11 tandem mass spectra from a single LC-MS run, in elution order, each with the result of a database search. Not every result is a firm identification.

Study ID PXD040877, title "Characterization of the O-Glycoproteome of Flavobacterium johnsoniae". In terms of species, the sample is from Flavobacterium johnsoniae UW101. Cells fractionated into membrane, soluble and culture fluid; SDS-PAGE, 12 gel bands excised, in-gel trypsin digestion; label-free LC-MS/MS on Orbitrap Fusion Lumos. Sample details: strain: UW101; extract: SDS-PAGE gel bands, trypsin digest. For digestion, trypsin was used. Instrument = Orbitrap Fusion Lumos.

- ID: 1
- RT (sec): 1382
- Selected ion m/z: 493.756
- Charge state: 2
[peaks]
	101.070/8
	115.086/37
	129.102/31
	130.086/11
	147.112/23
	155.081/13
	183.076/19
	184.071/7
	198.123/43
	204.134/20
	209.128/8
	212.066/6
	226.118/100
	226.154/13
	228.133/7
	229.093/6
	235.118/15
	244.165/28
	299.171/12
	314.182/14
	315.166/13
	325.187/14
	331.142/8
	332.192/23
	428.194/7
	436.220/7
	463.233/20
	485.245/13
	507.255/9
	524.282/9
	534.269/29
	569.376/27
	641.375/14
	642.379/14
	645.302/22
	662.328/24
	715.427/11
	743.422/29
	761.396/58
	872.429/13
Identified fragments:
y1 +K	147.112
y2 +G	204.134
y3 +Q	332.192
y4 +M	463.233
y5 +A	534.269
y6 +Q	662.328
y7 +V	761.396
b2 +(+26)-AQ	226.118
b3 +V	325.187
b5 +QA	524.282
y1-H2O	129.102
y1-NH3	130.086
y3-H2O	314.182
y3-NH3	315.166
y6-NH3	645.302
y8-NH3	872.429
b4-NH3	436.220
b5-NH3	507.255
a2	198.123
parent-NH3²⁺	485.245
int. QV	228.133
int. VQA	299.171
int. QAM	331.142
imm Q	101.070
Assignment: (+26)-AQVQAMQGK (highly likely, 90%)
Modified residues: an acetaldehyde adduct on the N-terminus
Observed mass: 985.497 Da

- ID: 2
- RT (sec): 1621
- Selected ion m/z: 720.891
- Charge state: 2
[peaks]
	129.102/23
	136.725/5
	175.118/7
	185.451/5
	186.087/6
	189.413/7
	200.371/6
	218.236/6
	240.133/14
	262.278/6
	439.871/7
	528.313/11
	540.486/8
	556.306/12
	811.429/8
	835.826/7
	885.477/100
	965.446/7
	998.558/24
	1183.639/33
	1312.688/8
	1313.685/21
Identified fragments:
y1 +R	175.118
y8	885.477
y9 +L	998.558
y11 +GQ	1183.639
y12 +E	1312.688
b5	556.306
b2-H2O	240.133
a5	528.313
int. GQ	186.087
Assignment: KEGQLPVEGTINR (highly likely, 90%)
Modified residues: none
Observed mass: 1439.767 Da
Peptide ends: one end was not made by the enzyme

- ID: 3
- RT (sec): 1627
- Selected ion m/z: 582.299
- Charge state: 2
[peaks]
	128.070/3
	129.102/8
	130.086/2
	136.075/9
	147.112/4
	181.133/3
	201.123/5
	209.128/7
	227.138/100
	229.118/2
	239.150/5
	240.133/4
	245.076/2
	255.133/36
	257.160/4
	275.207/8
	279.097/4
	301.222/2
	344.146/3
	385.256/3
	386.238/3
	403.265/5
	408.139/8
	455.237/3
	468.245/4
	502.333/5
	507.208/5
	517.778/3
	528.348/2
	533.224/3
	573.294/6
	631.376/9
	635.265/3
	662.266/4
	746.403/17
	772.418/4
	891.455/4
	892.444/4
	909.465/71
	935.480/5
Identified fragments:
y1 +K	147.112
y2 +K	275.207
y3 +Q	403.265
y4 +V	502.333
y5 +E	631.376
y6 +D	746.403
y7 +Y	909.465
y7²⁺	455.237
b2 +(+26)-EV	255.133
b4 +YD	533.224
b5 +E	662.266
y1-H2O	129.102
y1-NH3	130.086
y3-H2O	385.256
y3-NH3	386.238
y7-H2O	891.455
y7-NH3	892.444
a1	128.070
a2	227.138
parent-H2O²⁺	573.294
int. EV-CO	201.123
int. EV	229.118
int. DE	245.076
int. QK	257.160
int. YD	279.097
int. DEV	344.146
int. YDE	408.139
int. VYDE	507.208
imm Y	136.075
Assignment: (+26)-EVYDEVQKK (more likely than not, 80%)
Observed mass: 1162.583 Da

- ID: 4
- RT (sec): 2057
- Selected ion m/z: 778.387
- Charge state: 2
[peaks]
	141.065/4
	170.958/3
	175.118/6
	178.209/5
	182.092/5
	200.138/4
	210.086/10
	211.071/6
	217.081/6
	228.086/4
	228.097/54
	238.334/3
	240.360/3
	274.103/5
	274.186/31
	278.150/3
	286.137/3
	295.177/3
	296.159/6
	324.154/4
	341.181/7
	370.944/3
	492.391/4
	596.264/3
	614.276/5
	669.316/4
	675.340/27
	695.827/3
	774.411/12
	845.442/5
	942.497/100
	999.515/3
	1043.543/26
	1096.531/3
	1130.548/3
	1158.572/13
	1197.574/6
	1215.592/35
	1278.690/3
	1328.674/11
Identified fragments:
y1 +R	175.118
y2 +V	274.186
y6	675.340
y7 +V	774.411
y8 +A	845.442
y9 +P	942.497
y10 +T	1043.543
y11 +D	1158.572
y12 +G	1215.592
y13 +L	1328.674
b2 +(ac)-AN	228.097
b3 +L	341.181
b6 +GDT	614.276
b11	1096.531
y12-H2O	1197.574
b2-H2O	210.086
b2-NH3	211.071
b3-NH3	324.154
b6-H2O	596.264
int. DT	217.081
int. GDT	274.103
int. LGD	286.137
Assignment: (ac)-ANLGDTPAVSQADVR (more likely than not, 70%)
Observed mass: 1554.759 Da

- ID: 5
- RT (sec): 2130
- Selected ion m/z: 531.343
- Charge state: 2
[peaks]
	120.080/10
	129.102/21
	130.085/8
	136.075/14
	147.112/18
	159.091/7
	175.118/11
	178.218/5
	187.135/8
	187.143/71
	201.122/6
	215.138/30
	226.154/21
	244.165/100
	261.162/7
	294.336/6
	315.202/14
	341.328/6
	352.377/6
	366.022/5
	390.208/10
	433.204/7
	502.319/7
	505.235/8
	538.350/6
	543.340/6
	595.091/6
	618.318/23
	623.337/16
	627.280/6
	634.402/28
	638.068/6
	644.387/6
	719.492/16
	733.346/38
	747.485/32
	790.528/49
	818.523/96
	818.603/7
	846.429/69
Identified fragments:
y1 +K	147.112
y2 +P	244.165
y3 +A	315.202
b4²⁺	261.162
b5 +L	634.402
b6 +L	747.485
b7 +A	818.523
y1-H2O	129.102
y1-NH3	130.085
y2-H2O	226.154
a6	719.492
a7	790.528
Assignment: (+26)-RQLPLLAPK (more likely than not, 70%)
Observed mass: 1060.671 Da

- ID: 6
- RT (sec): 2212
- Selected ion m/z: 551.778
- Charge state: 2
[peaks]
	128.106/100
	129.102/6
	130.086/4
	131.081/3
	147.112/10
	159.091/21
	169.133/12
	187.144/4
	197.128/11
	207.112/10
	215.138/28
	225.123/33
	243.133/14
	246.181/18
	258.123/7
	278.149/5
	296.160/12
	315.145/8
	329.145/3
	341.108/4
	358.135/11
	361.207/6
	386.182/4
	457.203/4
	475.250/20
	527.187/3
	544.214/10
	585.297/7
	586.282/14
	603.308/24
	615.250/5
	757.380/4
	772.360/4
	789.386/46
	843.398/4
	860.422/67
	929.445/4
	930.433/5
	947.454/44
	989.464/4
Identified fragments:
y1 +K	147.112
y2 +V	246.181
y3 +D	361.207
y4 +N	475.250
y5 +Q	603.308
y6 +W	789.386
y7 +A	860.422
y8 +S	947.454
b2 +(ac)-LS	243.133
y1-H2O	129.102
y1-NH3	130.086
y5-H2O	585.297
y5-NH3	586.282
y6-NH3	772.360
y7-NH3	843.398
y8-H2O	929.445
y8-NH3	930.433
b2-H2O	225.123
b3-H2O	296.160
a1	128.106
a2	215.138
int. AW	258.123
int. WQ	315.145
int. NDV	329.145
int. QND	358.135
int. AWQ	386.182
int. QNDV	457.203
int. WQND	544.214
imm W	159.091
Assignment: (ac)-LSAWQNDVK (more likely than not, 80%)
Observed mass: 1101.541 Da

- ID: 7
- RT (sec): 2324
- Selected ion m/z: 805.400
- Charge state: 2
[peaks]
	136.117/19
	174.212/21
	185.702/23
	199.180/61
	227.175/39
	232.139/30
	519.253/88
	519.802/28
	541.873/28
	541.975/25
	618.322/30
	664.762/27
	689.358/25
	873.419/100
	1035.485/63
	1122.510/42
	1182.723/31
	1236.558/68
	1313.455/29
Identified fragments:
y2 +GR	232.139
y5 +GTE	519.253
y6 +V	618.322
y7 +A	689.358
y10 +GSW(ox)	1035.485
y11 +S	1122.510
y12 +N	1236.558
b2 +LL	227.175
y8-H2O	873.419
a2	199.180
Assignment: LLFNSGSW(ox)AVGTEGR (more likely than not, 70%)
Observed mass: 1608.785 Da

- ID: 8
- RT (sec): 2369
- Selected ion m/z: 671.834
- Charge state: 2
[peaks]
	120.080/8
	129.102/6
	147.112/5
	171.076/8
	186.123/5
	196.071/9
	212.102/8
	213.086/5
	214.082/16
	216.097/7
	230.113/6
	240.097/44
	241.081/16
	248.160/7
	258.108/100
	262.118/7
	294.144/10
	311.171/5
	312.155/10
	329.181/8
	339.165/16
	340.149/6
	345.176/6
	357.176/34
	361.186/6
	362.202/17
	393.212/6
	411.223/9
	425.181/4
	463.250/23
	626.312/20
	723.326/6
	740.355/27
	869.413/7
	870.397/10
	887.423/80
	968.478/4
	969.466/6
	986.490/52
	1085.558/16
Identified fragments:
y1 +K	147.112
y2 +T	248.160
y3 +N	362.202
y4 +T	463.250
y5 +Y	626.312
y6 +N	740.355
y7 +F	887.423
y8 +V	986.490
y9 +V	1085.558
b2 +(ac)-TN	258.108
b3 +V	357.176
y1-H2O	129.102
y3-NH3	345.176
y6-NH3	723.326
y7-H2O	869.413
y7-NH3	870.397
y8-H2O	968.478
y8-NH3	969.466
b2-H2O	240.097
b2-NH3	241.081
b3-H2O	339.165
b3-NH3	340.149
a2	230.113
a3	329.181
int. TN	216.097
int. FN	262.118
int. VFN	361.186
int. FNY	425.181
imm F	120.080
Assignment: (ac)-TNVVFNYTNTK (more likely than not, 75%)
Observed mass: 1341.653 Da

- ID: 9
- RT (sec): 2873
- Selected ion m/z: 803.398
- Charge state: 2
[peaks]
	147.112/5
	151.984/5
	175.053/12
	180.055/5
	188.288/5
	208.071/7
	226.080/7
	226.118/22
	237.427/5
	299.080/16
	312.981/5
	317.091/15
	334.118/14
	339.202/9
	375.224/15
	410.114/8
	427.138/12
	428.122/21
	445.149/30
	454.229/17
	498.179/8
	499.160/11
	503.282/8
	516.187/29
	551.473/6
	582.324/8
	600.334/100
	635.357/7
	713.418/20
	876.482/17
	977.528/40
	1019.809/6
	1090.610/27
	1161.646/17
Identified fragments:
y1 +K	147.112
y3 +LD	375.224
y4 +Q	503.282
y5 +P	600.334
y6 +L	713.418
y7 +Y	876.482
y8 +T	977.528
y9 +L	1090.610
y10 +A	1161.646
b2 +(ac)-C(cam)N	317.091
b3 +Q	445.149
b4 +A	516.187
y5-H2O	582.324
b2-H2O	299.080
b3-H2O	427.138
b3-NH3	428.122
b4-H2O	498.179
b4-NH3	499.160
a1	175.053
int. PQ	226.118
int. LPQ	339.202
int. PQLD	454.229
Assignment: (ac)-C(cam)NQALTYLPQLDK (more likely than not, 75%)
Observed mass: 1604.781 Da

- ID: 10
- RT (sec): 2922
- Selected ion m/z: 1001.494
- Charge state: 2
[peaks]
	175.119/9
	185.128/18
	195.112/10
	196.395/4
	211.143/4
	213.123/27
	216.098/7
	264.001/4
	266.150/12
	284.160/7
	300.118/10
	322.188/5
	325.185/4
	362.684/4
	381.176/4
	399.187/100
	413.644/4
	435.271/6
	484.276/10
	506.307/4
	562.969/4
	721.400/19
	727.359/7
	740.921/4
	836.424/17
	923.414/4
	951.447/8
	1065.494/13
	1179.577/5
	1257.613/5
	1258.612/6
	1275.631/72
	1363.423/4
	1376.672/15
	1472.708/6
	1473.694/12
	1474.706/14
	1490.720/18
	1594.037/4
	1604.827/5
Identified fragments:
y1 +R	175.119
y2 +F	322.188
y3 +L	435.271
y4 +A	506.307
y6 +NT	721.400
y7 +D	836.424
y8 +D	951.447
y9 +N	1065.494
y11 +PL	1275.631
y12 +T	1376.672
y13 +N	1490.720
b2 +(+26)-VS	213.123
b3 +A	284.160
b4 +D	399.187
b7 +INT	727.359
y11-H2O	1257.613
y11-NH3	1258.612
y13-H2O	1472.708
y13-NH3	1473.694
b2-H2O	195.112
b3-H2O	266.150
b4-H2O	381.176
a2	185.128
int. PL	211.143
int. NT	216.098
int. PLN	325.185
y13-NH3 isotope	1474.706
Assignment: (+26)-VSADINTPLNDDNTALFR (highly likely, 85%)
Modified residues: an acetaldehyde adduct on the N-terminus
Observed mass: 2000.973 Da

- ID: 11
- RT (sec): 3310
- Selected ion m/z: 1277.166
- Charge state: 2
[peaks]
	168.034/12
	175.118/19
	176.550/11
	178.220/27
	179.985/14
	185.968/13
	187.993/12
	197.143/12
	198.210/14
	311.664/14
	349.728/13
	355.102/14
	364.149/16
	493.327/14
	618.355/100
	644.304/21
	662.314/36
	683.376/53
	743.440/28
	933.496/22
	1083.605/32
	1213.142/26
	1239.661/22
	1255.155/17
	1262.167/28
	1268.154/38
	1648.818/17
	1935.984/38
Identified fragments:
y1 +R	175.118
y6	618.355
y9 +VTD	933.496
y12²⁺ +RYI	683.376
b3 +(ac)-SSF	364.149
b6 +INA	662.314
b17	1935.984
y15-NH3	1648.818
b6-H2O	644.304
parent-H2O²⁺	1268.154
Assignment: (ac)-SSFINALIGQDRYIVTDIAGTTR (about even, 40%)
Observed mass: 2552.317 Da